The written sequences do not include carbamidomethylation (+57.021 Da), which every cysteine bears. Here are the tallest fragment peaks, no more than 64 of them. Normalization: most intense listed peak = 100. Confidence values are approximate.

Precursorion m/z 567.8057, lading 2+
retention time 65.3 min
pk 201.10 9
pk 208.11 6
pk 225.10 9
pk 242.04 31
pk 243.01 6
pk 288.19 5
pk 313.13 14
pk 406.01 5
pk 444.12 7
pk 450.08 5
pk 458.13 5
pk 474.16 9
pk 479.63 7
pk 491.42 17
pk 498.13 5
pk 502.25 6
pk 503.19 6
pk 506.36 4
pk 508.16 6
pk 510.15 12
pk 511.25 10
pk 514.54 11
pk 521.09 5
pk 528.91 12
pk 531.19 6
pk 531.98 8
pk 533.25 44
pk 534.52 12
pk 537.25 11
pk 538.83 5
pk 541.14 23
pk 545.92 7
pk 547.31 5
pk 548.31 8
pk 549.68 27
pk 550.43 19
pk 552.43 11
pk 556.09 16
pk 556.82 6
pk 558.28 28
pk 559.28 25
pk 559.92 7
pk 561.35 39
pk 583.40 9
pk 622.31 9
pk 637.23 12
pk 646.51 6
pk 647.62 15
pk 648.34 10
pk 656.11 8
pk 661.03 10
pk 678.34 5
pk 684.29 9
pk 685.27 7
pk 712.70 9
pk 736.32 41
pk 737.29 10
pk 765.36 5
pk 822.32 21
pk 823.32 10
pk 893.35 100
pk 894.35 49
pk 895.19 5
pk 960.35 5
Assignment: LQAGQYWLR
Certainty: 99%
Runners-up: none found
Theoretical neutral mass: 1133.5982 Da
Share of listed intensity explained: 31%
Precursor neutral mass: 1133.597 Da
Ions assigned: 225.10 b2-NH3, 242.04 b2, 288.19 y2, 313.13 b3, 474.16 y3, 498.13 b5, 637.23 y4, 765.36 y5, 822.32 y6, 823.32 y6 isotope, 893.35 y7, 894.35 y7 isotope, 960.35 b8

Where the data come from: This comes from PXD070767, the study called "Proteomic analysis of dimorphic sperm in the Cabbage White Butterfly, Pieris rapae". The specimen is from Pieris rapae rapae. Digestion was done with trypsin. The measurements used Orbitrap Fusion Lumos as the mass spectrometer and CID for fragmentation. Expect fragment mass errors of up to 0.5 m/z.